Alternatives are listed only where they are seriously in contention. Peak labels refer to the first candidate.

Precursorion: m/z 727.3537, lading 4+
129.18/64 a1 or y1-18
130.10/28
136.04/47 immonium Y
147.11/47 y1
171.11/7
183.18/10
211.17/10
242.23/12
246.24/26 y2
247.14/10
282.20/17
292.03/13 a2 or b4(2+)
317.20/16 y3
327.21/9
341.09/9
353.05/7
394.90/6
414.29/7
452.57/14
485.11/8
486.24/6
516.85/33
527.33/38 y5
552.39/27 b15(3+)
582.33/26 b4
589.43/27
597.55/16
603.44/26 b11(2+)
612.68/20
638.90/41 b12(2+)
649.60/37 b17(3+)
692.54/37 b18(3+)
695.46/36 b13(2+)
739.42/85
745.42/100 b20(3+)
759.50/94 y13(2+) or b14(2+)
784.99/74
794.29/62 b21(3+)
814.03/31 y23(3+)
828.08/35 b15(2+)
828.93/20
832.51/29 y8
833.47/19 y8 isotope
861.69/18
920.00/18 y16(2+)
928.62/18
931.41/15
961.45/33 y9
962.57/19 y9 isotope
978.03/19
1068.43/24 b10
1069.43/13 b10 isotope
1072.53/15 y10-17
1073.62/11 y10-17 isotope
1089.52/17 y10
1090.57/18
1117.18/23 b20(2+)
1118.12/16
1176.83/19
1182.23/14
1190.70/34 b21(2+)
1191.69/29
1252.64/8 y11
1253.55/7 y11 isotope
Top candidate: RYFDGSGGNNHALQHYQETGFPLAVK
Match confidence: 99%
Modified residues: none | Formula: C130H188N38O39 | Monoisotopic mass: 2905.3896 Da | Precursor mass error: -1.3 ppm | Measured neutral mass: 2905.386 Da

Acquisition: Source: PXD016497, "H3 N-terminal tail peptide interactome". This one is from Xenopus laevis. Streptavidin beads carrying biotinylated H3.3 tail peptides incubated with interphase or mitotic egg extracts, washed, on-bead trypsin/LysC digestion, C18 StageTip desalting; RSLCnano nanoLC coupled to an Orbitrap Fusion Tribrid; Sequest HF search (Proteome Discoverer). Conditions of this sample: material: egg extract; extract: biotinylated H3.3 N-terminal tail peptide pull-down, streptavidin beads. The proteins had been digested by trypsin. Tandem mass spectra were obtained by HCD. Fragment tolerance: 0.5 m/z.